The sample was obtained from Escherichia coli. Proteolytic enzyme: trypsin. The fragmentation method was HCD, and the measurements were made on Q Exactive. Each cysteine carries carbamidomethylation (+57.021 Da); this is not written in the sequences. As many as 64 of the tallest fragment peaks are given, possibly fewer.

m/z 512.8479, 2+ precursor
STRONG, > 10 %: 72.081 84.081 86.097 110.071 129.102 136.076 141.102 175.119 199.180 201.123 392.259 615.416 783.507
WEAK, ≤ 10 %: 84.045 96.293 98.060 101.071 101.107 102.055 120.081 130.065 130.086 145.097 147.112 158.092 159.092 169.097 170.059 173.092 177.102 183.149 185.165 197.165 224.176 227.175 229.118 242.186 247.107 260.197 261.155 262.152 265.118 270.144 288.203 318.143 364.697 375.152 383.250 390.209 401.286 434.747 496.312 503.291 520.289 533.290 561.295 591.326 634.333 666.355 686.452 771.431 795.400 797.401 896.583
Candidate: KLPATIILR [99%]
PTMs: none; Molecular formula: C48H89N13O11; Calculated mass: 1023.6805 Da; Precursor error: +0.8 ppm; Share of listed intensity explained: 39%; Bonds covered: 7 of 8
Fragment annotation:
ion	m/z
K-NH3 immonium	84.081
L/I immonium	86.097
a1	101.107
y1-NH3	158.092
y1	175.119
b2-H2O	224.176
b2	242.186
internal-PAT	270.144
y2	288.203
y7-H2O++	383.250
y7++	392.259
y3	401.286
internal-PATII	496.312
y5	615.416
y6	686.452
y7	783.507
y8	896.583